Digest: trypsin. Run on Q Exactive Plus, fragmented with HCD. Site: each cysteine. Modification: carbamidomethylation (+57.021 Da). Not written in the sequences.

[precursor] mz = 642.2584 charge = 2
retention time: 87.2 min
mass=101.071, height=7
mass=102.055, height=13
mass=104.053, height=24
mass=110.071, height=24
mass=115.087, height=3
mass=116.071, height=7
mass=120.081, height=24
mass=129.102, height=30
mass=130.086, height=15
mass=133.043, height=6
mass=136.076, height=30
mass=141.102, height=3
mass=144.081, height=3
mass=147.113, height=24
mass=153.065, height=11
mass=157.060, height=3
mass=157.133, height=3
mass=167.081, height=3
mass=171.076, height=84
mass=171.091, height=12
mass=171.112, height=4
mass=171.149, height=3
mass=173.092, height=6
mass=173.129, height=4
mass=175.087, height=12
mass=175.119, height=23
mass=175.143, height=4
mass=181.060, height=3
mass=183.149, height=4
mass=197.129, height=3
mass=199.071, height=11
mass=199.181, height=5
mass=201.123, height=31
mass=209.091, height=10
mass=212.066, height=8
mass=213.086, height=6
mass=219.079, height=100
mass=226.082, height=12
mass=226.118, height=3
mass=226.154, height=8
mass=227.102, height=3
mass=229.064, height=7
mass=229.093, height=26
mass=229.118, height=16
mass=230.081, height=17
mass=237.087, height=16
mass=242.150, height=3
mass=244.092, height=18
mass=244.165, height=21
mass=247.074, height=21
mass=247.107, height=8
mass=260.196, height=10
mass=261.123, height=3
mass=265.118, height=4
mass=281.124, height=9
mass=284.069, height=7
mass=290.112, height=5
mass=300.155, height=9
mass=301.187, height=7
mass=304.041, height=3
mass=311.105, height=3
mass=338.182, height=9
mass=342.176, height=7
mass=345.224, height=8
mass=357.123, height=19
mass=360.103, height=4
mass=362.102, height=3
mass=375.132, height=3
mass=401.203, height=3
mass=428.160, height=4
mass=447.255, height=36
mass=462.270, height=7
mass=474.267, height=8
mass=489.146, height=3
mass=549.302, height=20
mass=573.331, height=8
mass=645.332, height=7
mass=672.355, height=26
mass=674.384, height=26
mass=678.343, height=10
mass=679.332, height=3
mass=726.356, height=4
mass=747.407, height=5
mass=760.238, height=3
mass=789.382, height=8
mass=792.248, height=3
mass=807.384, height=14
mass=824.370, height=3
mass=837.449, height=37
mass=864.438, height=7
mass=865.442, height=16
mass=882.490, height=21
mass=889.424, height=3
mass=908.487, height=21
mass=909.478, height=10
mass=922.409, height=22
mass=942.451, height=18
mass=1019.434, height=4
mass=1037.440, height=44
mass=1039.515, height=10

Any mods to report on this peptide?
Yes. Modification list: oxidation on W8.

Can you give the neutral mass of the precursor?
The expression (m/z − 1.00728) × 2 evaluates to 1282.502 Da.

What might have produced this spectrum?
1. DMDDEESW[Oxidation]IK: 90%

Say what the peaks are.
102.055 Imm-E | 104.053 Imm-M | 129.102 y1-H2O | 130.086 y1-NH3 | 147.113 y1 | 219.079 a2 | 229.064 b2-H2O | 247.074 b2 | 260.196 y2 | 360.103 DDE internal | 362.102 b3 | 462.270 y3 | 489.146 DDEE internal | 549.302 y4 | 678.343 y5 | 789.382 y6-H2O | 807.384 y6 | 922.409 y7 | 1019.434 y8-H2O | 1037.440 y8

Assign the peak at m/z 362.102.
It is b3 at m/z 362.102: the first 3 residues (DMD), charge 1+.

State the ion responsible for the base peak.
Ion a2 is the peak at m/z 219.079: the first 2 residues (DM), charge 1+, minus CO.